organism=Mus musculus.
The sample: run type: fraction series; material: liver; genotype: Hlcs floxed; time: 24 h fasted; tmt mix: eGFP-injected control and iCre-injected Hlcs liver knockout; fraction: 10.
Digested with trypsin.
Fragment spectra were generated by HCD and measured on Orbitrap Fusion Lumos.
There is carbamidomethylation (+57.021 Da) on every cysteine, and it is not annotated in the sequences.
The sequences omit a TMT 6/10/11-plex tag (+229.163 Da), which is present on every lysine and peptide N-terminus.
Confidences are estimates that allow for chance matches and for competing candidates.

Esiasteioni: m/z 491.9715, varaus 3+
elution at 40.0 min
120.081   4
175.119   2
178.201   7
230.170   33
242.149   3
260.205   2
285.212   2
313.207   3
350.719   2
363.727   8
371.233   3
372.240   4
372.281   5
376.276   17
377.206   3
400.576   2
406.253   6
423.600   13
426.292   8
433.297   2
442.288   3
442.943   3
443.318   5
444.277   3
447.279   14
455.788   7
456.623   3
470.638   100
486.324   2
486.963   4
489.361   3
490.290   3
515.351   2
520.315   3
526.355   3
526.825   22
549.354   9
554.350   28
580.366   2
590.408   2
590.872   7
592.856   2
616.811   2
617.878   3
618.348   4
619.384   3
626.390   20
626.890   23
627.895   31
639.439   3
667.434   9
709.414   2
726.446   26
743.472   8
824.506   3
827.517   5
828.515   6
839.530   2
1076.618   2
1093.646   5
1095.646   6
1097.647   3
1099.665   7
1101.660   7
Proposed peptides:
1. M(ox)LQIPNRK - 99%
Theoretical neutral mass: 1472.8903 Da; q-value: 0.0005; Protein match: Large ribosomal subunit protein bL17m (Mrpl17, Q9D8P4); Protein positions: 107-114; Observed mass: 1472.893 Da; Stretches of unproven order: P5-R7
Peak labels:
ion	m/z
whole tag	230.170
y4-NH3 2+	363.727
y4 2+	372.240
y1	376.276
b1	377.206
b2-CH4SO	426.292
p-CH4SO 3+	470.638
b2	490.290
y2-NH3	515.351
y7 2+	549.354
b3-CH4SO	554.350
b3	618.348
b4-CH4SO	667.434
y4-NH3	726.446
y4	743.472
y5-NH3	839.530